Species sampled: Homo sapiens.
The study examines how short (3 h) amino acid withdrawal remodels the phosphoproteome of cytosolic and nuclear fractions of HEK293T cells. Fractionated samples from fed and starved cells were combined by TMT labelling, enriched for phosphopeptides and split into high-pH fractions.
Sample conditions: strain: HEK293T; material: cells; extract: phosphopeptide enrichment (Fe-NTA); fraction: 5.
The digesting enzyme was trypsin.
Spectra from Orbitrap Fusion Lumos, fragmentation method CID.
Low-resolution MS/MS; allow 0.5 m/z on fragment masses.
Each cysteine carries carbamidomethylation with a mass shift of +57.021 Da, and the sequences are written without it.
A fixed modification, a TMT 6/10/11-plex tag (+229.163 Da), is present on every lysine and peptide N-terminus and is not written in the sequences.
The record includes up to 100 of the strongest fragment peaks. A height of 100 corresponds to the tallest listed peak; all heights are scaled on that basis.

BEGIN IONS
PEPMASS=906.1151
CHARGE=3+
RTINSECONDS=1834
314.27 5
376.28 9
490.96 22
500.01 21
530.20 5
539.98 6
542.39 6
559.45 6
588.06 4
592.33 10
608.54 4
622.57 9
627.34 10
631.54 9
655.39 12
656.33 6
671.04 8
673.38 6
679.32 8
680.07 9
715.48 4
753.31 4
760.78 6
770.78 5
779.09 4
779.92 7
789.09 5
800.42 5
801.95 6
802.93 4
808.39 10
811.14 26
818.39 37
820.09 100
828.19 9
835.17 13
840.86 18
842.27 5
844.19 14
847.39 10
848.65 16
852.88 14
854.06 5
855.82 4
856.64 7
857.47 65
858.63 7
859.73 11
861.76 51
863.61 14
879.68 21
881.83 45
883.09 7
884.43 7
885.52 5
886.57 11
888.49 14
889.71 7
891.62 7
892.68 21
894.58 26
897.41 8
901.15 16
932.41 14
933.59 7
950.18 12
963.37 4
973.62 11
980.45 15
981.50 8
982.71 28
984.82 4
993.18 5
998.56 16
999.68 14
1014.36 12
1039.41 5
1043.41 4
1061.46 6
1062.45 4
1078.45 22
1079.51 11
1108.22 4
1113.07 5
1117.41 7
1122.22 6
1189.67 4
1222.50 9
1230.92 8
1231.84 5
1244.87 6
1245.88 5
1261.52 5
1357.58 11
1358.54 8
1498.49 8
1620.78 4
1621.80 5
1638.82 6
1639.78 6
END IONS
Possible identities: {"RS[Phospho]SLPLDHGSPAQENPESEK": "50%", "RSSLPLDHGS[Phospho]PAQENPESEK": "25%", "RSS[Phospho]LPLDHGSPAQENPESEK": "20%"}
The fragments leave the site open.
Source protein: DENN domain-containing protein 4C (DENND4C, Q5VZ89)
Residues: 1276-1295
Taxon: Homo sapiens
Measured neutral mass: 2715.323 Da
Matched peaks, assuming the first: 376.28 [y1], 490.96 [b7-H3PO4^2], 542.39 [b3-H3PO4], 559.45 [b8-H3PO4^2], 588.06 [b9-H3PO4^2], 592.33 [y3], 631.54 [b10-H3PO4^2], 655.39 [b4-H3PO4 or y16^3], 679.32 [y10^2], 715.48 [b12-H3PO4^2], 753.31 [b4], 800.42 [y5-H2O], 818.39 [y5], 820.09 [y13^2], 828.19 [b13^2], 844.19 [b14-H3PO4^2], 892.68 [b14^2], 901.15 [b15-H3PO4^2], 932.41 [y6], 933.59 [y6 iso1], 950.18 [b15^2], 963.37 [b6], 973.62 [y16-H2O^2], 980.45 [b7-H3PO4], 981.50 [b7-H3PO4 iso1], 982.71 [y16^2], 998.56 [b16^2], 1014.36 [b17-H3PO4^2], 1043.41 [y7-H2O], 1078.45 [b7], 1079.51 [b7 iso1], 1122.22 [b19-H3PO4^2], 1189.67 [y8], 1261.52 [b10-H3PO4], 1357.58 [y10], 1358.54 [y10 iso1], 1638.82 [y13], 1639.78 [y13 iso1]